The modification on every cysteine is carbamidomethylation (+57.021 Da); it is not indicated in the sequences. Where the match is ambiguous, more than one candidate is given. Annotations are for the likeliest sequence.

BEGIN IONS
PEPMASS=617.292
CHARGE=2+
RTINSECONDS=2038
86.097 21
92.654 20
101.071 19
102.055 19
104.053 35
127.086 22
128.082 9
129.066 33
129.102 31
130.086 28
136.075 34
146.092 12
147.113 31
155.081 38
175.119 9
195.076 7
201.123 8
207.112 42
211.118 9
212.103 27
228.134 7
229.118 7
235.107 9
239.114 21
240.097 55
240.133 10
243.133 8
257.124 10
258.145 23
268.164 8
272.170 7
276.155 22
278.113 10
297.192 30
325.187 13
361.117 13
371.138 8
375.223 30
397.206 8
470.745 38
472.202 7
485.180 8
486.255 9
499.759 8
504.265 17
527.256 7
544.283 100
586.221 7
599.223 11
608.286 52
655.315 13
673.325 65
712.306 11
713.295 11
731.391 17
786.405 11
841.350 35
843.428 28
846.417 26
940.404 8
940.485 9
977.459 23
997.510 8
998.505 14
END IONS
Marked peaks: y1 = 147.113, y2 = 276.155, y3 = 375.223, y4 = 504.265, y6 = 731.391, y7 = 846.417, y8 = 977.459, b2 = 257.124, y1-H2O = 129.102, y1-NH3 = 130.086, y2-H2O = 258.145, y4-H2O = 486.255, b2-H2O = 239.114, b2-NH3 = 240.097, b3-NH3 = 371.138, b4-H2O = 485.180, b5-H2O = 599.223, b6-H2O = 712.306, b6-NH3 = 713.295, b7-H2O = 841.350, a1 = 101.071, prec-H2O++ = 608.286, internal EV-CO = 201.123, internal NL = 228.134, internal EV = 229.118, internal LE = 243.133, internal MDN = 361.117, internal DNLE = 472.202, imm. L/I = 86.097, imm. E = 102.055, imm. M = 104.053
Sequence: QQMDNLEVEK
Confidence: 99%
PTMs: none
Formula: C50H84N14O20S
Monoisotopic mass: 1232.5707 Da
Intensity explained: 48%
Bond coverage: 7 of 9
Protein's organism: Sparus aurata
Precursor neutral mass: 1232.569 Da
Order taken from the database: N5-L6
Likely co-fragmented peptide: AYGPGIEPTGNR [z=2] - y1 = 175.119, b2 = 235.107, y5 = 544.283, y6 = 673.325, y7 = 786.405, y8 = 843.428, y9 = 940.485, y10 = 997.510

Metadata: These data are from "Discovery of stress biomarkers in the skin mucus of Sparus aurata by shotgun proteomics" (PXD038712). Biological source: Sparus aurata. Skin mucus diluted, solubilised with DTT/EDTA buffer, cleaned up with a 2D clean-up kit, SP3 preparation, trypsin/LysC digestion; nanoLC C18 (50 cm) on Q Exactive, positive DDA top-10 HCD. Enzyme: trypsin. Instrument = Q Exactive.